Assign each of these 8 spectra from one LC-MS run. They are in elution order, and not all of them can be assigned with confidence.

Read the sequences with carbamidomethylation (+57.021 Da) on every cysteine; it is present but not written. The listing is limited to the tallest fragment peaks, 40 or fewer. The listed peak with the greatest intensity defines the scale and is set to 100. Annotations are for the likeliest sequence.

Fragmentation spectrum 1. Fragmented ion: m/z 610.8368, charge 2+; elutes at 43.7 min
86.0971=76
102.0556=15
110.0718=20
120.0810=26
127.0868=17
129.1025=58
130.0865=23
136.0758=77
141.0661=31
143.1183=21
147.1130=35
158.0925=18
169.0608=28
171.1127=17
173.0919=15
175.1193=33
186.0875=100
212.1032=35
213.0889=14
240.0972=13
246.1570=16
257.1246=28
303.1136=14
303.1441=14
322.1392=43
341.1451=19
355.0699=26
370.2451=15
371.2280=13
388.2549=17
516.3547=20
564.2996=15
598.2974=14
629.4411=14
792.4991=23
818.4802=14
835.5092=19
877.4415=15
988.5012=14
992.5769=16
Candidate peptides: unassigned

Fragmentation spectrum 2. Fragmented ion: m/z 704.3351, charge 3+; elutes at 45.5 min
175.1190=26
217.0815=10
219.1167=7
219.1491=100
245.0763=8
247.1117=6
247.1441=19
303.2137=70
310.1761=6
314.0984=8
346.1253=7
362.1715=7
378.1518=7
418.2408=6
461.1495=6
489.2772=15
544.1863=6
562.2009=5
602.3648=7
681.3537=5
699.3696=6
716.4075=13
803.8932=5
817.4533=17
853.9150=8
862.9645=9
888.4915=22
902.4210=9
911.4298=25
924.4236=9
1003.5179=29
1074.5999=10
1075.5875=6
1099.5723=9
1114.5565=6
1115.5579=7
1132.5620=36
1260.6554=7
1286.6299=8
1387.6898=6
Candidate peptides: unidentified

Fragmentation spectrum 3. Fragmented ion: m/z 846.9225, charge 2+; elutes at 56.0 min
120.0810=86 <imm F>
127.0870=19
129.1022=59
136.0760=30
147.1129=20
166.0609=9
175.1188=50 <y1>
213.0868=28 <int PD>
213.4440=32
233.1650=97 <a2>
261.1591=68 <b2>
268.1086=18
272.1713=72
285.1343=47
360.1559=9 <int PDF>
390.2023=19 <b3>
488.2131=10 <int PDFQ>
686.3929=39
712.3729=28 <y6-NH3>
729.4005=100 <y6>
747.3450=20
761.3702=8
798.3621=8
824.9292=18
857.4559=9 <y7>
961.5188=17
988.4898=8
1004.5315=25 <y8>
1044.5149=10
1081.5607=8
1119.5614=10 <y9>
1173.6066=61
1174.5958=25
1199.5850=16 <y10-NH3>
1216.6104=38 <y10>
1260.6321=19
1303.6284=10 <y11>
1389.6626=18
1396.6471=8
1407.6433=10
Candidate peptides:
1. FLESPDFQPNTAK[+43.0058]R, probability 90%
PTMs: carbamylation on K13
Precursor mass error: +2.2 ppm
Cleavages seen: 8 of 13
From protein: Serine/threonine protein phosphatase 2A regulatory subunit (DPMN_096078, A0A9D4L8K3)

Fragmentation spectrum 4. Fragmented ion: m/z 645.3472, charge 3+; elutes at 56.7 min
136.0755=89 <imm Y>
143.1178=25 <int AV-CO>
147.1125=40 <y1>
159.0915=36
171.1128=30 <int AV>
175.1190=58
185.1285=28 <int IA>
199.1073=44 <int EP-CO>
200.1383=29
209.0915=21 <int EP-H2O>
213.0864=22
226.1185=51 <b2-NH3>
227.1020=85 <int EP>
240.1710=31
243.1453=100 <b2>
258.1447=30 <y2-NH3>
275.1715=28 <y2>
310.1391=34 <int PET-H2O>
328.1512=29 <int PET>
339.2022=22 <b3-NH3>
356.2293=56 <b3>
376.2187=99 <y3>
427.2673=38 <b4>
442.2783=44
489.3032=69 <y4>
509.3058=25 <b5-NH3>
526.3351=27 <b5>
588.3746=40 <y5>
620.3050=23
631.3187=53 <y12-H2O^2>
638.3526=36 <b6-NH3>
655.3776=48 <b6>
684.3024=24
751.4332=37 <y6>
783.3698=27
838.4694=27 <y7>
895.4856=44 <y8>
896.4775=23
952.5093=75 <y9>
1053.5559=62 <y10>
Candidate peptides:
1. AK[+43.0058]IAVEPETGGSYVITQK, probability 65%
2. [+43.0058]-AKIAVEPETGGSYVITQK, probability 20%
Same sequence; the site is what is uncertain.
From protein: Dyp-type peroxidase C-terminal domain-containing protein (DPMN_065845, A0A9D4BSD4)

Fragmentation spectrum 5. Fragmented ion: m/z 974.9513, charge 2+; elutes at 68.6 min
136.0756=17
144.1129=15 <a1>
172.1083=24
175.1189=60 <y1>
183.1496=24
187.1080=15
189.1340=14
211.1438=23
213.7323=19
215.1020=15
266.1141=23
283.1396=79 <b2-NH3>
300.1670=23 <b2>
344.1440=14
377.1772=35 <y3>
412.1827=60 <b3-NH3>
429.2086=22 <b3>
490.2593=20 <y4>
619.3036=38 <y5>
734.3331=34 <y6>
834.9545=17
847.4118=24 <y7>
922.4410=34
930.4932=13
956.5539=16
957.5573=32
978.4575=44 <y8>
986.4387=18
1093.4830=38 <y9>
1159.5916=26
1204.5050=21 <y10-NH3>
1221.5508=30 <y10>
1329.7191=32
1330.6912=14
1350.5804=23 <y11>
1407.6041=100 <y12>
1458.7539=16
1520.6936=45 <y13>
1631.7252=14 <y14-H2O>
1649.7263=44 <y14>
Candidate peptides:
1. K[+43.0058]QELGEQDMIDELSDR, probability 70%
2. [+43.0058]-KQELGEQDMIDELSDR, probability 15%
Same sequence; the site is what is uncertain.
From protein: Caspase-8 (DPMN_182807, A0A9D4DGD4)

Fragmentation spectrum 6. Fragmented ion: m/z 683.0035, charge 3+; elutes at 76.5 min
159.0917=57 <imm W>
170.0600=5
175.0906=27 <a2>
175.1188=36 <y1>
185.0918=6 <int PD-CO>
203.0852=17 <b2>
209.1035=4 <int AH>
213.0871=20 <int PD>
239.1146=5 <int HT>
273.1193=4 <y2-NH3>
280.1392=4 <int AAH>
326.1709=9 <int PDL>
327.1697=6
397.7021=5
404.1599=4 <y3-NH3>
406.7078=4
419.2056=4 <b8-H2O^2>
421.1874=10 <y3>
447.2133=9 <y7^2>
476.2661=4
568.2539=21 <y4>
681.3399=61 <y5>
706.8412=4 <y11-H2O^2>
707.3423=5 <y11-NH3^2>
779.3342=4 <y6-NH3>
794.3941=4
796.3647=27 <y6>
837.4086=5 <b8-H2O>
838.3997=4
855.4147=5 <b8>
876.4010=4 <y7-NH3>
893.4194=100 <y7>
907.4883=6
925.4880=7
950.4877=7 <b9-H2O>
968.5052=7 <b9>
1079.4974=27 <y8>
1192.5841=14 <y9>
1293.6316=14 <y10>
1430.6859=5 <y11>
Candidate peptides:
1. MATK[+43.0058]AAHTLWPDLFMDR, probability 90%
PTMs: carbamylation on K4
Precursor mass error: +3.5 ppm
Cleavages seen: 11 of 16
From protein: Cystatin (DPMN_056876, A0A9D4CTD3)

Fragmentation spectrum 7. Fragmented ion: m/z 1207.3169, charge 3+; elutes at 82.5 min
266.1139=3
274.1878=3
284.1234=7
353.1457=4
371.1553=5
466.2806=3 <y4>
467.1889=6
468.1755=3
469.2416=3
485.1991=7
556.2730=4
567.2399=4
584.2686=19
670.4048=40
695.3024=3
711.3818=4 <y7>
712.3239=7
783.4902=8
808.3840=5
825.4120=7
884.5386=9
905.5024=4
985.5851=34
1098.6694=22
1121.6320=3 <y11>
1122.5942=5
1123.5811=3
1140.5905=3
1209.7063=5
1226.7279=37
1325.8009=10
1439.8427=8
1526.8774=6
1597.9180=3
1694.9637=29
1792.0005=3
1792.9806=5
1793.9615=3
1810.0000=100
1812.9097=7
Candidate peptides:
1. YLNDIVILELKPNSNNLQWDNPLTVGTSPPPR at M+2, probability 40%

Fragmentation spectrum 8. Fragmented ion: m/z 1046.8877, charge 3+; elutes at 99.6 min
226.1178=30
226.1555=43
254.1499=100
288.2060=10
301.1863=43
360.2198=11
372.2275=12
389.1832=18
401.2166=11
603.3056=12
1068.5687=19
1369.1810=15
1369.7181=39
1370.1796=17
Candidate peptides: unknown

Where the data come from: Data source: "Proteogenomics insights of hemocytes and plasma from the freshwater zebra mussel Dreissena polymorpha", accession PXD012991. Derived from Dreissena polymorpha. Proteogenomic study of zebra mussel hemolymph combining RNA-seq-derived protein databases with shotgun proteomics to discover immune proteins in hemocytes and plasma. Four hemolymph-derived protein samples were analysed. The protease used was trypsin. Measured on Q Exactive.